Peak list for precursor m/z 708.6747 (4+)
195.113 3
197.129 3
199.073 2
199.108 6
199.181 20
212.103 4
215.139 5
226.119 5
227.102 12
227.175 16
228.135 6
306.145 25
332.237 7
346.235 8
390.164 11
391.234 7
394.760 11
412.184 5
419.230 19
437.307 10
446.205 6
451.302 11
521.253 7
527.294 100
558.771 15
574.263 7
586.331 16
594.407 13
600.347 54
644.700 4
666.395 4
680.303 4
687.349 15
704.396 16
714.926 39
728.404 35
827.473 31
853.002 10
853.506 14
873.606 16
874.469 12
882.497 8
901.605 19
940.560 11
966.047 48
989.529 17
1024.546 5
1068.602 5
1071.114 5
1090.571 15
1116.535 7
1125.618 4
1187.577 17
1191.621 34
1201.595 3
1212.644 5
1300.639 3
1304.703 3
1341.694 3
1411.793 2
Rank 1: RKVPIPPIPEYLPPVNLIHRDVLR, 0.90
Mods: none
Mass error: -0.0 ppm
Backbone bonds with an ion: 7 of 23
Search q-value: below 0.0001
Protein: Developmental pluripotency-associated protein 4 (Dppa4, Q8CCG4)
Residues: 67-90
Species: Mus musculus
Observed mass: 2830.670 Da
Interpreted peaks: y11^2 666.40; y12^2 714.93; y14^2 853.00; y16^2 966.05; y18^2 1071.11; b5 594.41; b6^2 346.24; b7^2 394.76; b8 901.61; b8^2 451.30; a8 873.61; internal-PEY 390.16; y14^2+i 853.51
Probable co-eluting peptide: ILTTDGLTEVISR/2 at m/z 709.40, with b2 227.18; y6 704.40; y9 989.53; y10 1090.57; y11 1191.62; y12 1304.70

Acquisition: Sampled organism(s): Mus musculus. The sample: material: nuclear extract; extract: GFP-trap immunoprecipitate. The protein sample was treated with trypsin for digestion. Fragmentation: HCD; instrument: Q Exactive HF-X.